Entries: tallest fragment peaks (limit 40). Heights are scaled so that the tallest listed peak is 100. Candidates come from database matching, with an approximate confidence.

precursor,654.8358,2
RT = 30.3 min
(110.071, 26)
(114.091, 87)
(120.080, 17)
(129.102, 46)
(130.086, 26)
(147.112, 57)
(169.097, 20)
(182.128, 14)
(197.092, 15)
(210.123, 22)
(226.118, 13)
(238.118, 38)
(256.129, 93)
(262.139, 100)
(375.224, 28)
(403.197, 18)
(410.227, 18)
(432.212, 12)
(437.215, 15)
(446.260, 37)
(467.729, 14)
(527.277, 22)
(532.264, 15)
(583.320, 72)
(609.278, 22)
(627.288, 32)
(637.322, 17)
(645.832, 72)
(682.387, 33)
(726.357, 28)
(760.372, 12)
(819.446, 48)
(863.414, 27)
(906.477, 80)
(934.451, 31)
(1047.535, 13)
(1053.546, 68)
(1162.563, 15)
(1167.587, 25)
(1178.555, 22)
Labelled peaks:
mz,ion
147.112,y1 +K
262.139,y2 +D
375.224,y3 +I
446.260,y4 +A
583.320,y5 +H
682.387,y6 +V
819.446,y7 +H
410.227,y7^2+
906.477,y8 +S
1053.546,y9 +F
527.277,y9^2+
1167.587,y10 +N
256.129,b2 +[Acetyl]-VN
403.197,b3 +F
627.288,b5 +SH
726.357,b6 +V
863.414,b7 +H
432.212,b7^2+
934.451,b8 +A
467.729,b8^2+
1047.535,b9 +I
1162.563,b10 +D
129.102,y1-H2O
130.086,y1-NH3
238.118,b2-H2O
609.278,b5-H2O
114.091,a1
645.832,prec-H2O^2+
437.215,HAID internal
110.071,Imm-H
120.080,Imm-F
First choice: [Acetyl]-VNFSHVHAIDK - 90%
Modified residues: acetylation on the N-terminus | Formula: C59H89N17O17 | Theoretical neutral mass: 1307.6622 Da | Mass error: -4.0 ppm | Intensity explained: 89% | Bond coverage: 10 of 10 | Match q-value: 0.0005 | Order taken from the database: none

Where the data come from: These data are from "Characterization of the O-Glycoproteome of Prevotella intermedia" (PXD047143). The sample analysed here came from Prevotella intermedia ATCC 25611 = DSM 20706. The sample: strain: ATCC 25611. Proteolytic enzyme: trypsin. Which instrument? Orbitrap Fusion Lumos.